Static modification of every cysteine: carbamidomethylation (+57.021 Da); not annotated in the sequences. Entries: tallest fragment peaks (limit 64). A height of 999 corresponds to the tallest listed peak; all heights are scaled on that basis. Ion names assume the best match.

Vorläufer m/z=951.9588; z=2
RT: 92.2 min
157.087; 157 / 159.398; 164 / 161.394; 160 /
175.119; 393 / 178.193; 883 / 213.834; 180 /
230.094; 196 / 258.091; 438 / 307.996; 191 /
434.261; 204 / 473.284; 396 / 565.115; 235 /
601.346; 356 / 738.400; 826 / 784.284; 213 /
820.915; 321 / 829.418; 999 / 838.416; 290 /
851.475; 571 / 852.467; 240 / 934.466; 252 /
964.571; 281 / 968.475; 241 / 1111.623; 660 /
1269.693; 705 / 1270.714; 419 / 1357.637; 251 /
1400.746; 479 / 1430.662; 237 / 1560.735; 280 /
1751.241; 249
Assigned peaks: 175.119 y1; 230.094 int PC-CO; 258.091 int PC; 473.284 y4; 601.346 y5; 738.400 y6; 820.915 y14-NH3(2+); 829.418 y14(2+); 851.475 y7; 964.571 y8; 1111.623 y9; 1269.693 y11; 1400.746 y12; 1430.662 b13
Matches: {"GGMPCMGTFLLHQGIQR": "very strong"}
Mods: only the fixed ones | Chemical formula: C81H131N25O22S3 | Calculated monoisotopic mass: 1901.9063 Da | Error: -1.7 ppm | Protein match: Kinesin-like protein KIF1A (KIF1A, Q12756) | Protein's organism: Homo sapiens | Precursor neutral mass: 1901.903 Da

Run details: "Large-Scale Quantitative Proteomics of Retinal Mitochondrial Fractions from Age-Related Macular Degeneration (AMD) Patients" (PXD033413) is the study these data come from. Organism of origin: Homo sapiens. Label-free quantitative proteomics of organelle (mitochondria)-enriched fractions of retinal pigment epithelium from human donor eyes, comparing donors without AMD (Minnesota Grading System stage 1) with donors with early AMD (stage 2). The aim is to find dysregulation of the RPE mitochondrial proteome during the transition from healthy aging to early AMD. Sample conditions: material: retinal pigment epithelium, organelle-enriched fraction; clinical group: early AMD (Minnesota Grading System stage 2). Protease used: trypsin. Instrument for these spectra: Orbitrap Fusion Lumos.